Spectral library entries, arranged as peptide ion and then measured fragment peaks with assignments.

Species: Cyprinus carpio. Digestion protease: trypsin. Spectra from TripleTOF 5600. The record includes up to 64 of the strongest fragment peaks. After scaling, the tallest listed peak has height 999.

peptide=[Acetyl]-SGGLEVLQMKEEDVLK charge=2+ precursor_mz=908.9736
[
129.099:135
130.087:81 y1-NH3
136.074:84
141.064:54
189.066:54
212.134:54
215.140:54
217.139:54
226.143:54
243.139:81
244.094:557 b3
260.198:280 y2
329.184:84 a4
339.177:101
341.219:81 internal-VLQ
357.177:581 b4
371.177:81
385.181:108
398.210:141
399.221:138 internal-GLEV
468.207:83 b5-H2O
473.191:84
474.289:135 y4
486.222:999 b5
567.292:84
585.290:378 b6
601.279:111
628.289:111
661.348:84
698.358:138 b7
714.328:108
715.392:84
732.326:108
732.375:113 y6
783.943:81
787.398:57
828.419:84
844.448:81 y15++
845.406:108
858.422:81
860.456:56 y7
860.511:86
882.451:57
957.467:111 b9
973.459:223
991.514:360 y8
1024.520:81
1073.020:111
1080.401:57
1086.555:84
1102.565:251 y9-NH3
1104.983:54
1105.049:54
1119.564:388 y9
1162.037:81
1216.604:57
1232.650:670 y10
1331.737:248 y11
1419.783:81
1442.775:81 y12-H2O
1458.597:54
1458.716:193
1460.774:196 y12
1573.845:81 y13
]
How sure: 0.99

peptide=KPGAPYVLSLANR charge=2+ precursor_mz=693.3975
[
129.104:111
155.079:36
155.120:56
170.094:36
171.111:36
171.142:36
198.127:36
225.128:56
226.117:319 internal-PGA
226.159:54 b2
261.120:74
310.174:56
323.189:54
343.171:36 y3-NH3
354.213:149 b4
360.187:56
366.180:56
448.225:36
560.312:109 y5
584.295:54
585.287:76
596.268:56
629.351:93 y12++
643.306:54
653.342:54
673.404:256 y6
675.347:54
699.307:109
702.387:62
726.363:38
772.463:184 y7
813.391:72
852.402:72
910.433:37
913.517:54 b9
925.966:72
931.473:36
935.432:43
935.534:151 y8
1015.503:36
1026.554:36
1032.582:999 y9
1043.592:36
1067.511:36
1103.638:91 y10
1114.643:36
1142.623:39 y11-H2O
1160.634:319 y11
1160.748:36
1198.547:38
1199.574:36
1211.581:36
1240.611:36
1254.588:36
1257.695:554 y12
1258.726:36
1367.791:167
1504.721:18
1628.646:18
1628.879:18
1687.807:18
1722.807:18
1750.673:18
1784.710:19
]
How sure: 0.85
Other candidates: KPGAPYVLSIANR - 0.15